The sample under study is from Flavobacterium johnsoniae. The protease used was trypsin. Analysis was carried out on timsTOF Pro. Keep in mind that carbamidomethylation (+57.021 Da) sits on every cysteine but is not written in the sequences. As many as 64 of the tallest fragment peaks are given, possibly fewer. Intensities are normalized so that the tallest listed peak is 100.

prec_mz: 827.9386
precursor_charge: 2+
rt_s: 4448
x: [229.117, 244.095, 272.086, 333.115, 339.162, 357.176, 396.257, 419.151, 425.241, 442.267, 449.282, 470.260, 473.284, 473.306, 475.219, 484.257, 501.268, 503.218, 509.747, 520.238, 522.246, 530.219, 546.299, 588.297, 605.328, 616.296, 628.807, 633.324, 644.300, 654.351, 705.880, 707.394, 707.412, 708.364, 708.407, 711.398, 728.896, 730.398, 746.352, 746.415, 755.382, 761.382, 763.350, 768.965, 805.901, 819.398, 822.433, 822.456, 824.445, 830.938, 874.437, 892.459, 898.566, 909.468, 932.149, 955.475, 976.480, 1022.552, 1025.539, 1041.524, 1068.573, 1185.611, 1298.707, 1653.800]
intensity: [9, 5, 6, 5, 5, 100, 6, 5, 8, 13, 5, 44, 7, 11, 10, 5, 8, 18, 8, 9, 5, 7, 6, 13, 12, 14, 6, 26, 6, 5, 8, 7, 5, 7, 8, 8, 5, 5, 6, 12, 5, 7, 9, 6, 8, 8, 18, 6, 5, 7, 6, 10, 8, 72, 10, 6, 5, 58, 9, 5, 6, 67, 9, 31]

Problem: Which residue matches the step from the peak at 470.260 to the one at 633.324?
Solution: The observed gap, 163.064, agrees with the residue mass of tyrosine (Y), 163.063.

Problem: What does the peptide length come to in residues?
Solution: Its length is 14 residues.

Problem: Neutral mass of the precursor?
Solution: (m/z − 1.00728) × 2 = 1653.863 Da.

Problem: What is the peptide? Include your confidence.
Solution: IDQIYLSDSFINVK - 99%

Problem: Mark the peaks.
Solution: b2 = 229.12 | b3-H2O = 339.16 | b3 = 357.18 | a4 = 442.27 | b4 = 470.26 | y4 = 473.31 | int. DQIY = 520.24 | a5 = 605.33 | b5-NH3 = 616.30 | b5 = 633.32 | y6 = 707.41 | b6 = 746.42 | y7 = 822.43 | y8 = 909.47 | y9 = 1022.55 | y10 = 1185.61 | y11 = 1298.71

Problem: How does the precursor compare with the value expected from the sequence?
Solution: The calculated value is m/z 827.9380, and the resulting error is +0.8 ppm.

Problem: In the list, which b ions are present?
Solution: b2, b3, b4, b5 and b6.

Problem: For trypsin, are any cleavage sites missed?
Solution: None present.

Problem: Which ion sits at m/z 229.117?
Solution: That peak, m/z 229.117, is b2: the first 2 residues (ID), charge 1+.